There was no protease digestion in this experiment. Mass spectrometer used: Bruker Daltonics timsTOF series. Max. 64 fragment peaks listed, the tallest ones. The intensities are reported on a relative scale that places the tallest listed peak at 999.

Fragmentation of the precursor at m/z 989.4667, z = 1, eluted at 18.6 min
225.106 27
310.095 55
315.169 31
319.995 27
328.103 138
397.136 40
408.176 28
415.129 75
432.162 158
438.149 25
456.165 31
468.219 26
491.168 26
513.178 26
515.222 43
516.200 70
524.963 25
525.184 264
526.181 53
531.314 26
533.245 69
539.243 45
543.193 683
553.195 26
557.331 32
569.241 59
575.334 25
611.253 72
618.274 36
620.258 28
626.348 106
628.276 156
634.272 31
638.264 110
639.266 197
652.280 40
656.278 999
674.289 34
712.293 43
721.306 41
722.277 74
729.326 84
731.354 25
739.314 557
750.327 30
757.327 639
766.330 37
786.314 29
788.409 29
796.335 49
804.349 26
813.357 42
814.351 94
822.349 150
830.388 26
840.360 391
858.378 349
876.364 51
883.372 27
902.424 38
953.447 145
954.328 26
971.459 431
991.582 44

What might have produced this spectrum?
SHCSQLTTL
Estimated confidence: confident

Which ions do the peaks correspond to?
328.103 (b3+) | 397.136 (b4-H2O+) | 415.129 (b4+) | 456.165 (internal HCSQ) | 525.184 (b5-H2O+) | 526.181 (b5-NH3+) | 543.193 (b5+) | 557.331 (y5-H2O+) | 575.334 (y5+) | 628.276 (a6+) | 638.264 (b6-H2O+) | 639.266 (b6-NH3+) | 656.278 (b6+) | 729.326 (a7+) | 739.314 (b7-H2O+) | 757.327 (b7+) | 840.360 (b8-H2O+) | 858.378 (b8+) | 902.424 (y8+) | 971.459 (precursor-H2O+)

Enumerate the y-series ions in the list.
y5 and y8.

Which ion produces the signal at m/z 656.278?
The peak at m/z 656.278 belongs to b6+, i.e. the first 6 residues (SHCSQL), charge 1+.

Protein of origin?
Melanoma antigen preferentially expressed in tumors (PRAME, P78395), residues 403 to 411.